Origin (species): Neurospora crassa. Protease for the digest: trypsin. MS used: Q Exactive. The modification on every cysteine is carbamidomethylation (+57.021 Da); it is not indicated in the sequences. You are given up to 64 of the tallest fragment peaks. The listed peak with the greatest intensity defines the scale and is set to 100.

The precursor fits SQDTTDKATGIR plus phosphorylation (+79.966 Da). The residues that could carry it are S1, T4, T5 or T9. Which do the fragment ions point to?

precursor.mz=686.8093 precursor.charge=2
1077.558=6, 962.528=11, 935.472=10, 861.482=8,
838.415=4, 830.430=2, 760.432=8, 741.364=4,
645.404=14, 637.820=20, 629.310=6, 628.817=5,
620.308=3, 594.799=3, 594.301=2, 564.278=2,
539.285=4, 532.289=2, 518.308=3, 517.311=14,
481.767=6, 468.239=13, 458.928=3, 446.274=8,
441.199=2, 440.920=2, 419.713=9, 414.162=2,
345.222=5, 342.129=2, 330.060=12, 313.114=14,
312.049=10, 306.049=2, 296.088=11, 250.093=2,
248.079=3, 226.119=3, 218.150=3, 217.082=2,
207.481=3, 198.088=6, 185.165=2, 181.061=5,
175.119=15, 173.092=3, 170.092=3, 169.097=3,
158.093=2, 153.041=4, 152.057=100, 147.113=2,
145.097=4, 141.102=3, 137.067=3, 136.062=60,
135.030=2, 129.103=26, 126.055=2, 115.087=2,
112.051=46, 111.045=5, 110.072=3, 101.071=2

Site = S1; peptide = S[Phospho]QDTTDKATGIR. Looking at y9^2 at 481.767, y9 at 962.528 and y10 at 1077.558, the match is with S1, not with T4. Supporting ion data: y9^2 at 481.767, y8 at 861.482 and y9 at 962.528. Fit: S1, not T5. What is seen for y5 at 517.311, y6 at 645.404 and y9 at 962.528 fits S1 and does not fit T9.

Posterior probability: 99%
Explained peaks: 101.071: Q immonium | 158.093: y1-NH3 | 175.119: y1 | 198.088: b2-H3PO4 | 313.114: b3-H3PO4 | 345.222: y3 | 414.162: b4-H3PO4 | 446.274: y4 | 481.767: y9^2 | 517.311: y5 | 539.285: y10^2 | 594.301: y11-H2O^2 | 594.799: y11-NH3^2 | 637.820: prec-H3PO4^2 | 645.404: y6 | 760.432: y7 | 861.482: y8 | 962.528: y9 | 1077.558: y10